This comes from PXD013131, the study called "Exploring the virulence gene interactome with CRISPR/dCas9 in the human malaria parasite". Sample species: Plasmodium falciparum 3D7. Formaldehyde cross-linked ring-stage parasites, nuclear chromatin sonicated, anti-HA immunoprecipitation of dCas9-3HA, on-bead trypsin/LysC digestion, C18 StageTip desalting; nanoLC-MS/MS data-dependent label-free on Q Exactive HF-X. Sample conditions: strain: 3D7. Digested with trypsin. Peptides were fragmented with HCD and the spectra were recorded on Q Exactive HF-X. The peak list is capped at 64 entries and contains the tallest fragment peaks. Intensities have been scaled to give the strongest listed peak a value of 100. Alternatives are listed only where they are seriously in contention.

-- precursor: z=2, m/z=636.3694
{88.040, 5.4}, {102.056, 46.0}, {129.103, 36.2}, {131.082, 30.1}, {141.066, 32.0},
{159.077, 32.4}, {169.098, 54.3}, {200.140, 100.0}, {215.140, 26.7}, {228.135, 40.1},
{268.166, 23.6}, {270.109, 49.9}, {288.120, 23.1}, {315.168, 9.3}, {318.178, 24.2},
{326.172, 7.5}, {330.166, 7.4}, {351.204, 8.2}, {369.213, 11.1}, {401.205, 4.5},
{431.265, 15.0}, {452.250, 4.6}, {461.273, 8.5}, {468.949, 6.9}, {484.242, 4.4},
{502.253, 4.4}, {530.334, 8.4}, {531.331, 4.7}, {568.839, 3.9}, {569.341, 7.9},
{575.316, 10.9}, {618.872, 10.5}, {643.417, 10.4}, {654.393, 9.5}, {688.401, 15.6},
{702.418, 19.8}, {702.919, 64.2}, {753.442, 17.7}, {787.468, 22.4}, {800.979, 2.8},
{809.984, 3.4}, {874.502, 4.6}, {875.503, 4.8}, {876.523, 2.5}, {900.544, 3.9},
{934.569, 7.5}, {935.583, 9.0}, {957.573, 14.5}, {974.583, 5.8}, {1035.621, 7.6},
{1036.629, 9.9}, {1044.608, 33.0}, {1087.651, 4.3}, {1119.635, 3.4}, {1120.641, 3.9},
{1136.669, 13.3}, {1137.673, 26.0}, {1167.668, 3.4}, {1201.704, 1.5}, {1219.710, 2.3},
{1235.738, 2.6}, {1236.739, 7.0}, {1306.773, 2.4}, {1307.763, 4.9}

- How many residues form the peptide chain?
  12 residues.

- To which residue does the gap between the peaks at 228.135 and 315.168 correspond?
  It works out to 87.033, which fits serine (S) (residue mass 87.032).

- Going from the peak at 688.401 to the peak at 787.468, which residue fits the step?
  Delta = 99.067; match: valine (V) (residue mass 99.068).

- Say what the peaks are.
  y1-H2O 129.103
a2 200.140
b2 228.135
b3 315.168
y4 461.273
y5 575.316
y6 688.401
y7 787.468
y9 957.573
y10 1044.608

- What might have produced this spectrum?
  NLSGIVLNSINK [near certain, 99%]

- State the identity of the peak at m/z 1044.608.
  m/z 1044.608: y10, the last 10 residues (SGIVLNSINK), charge 1+.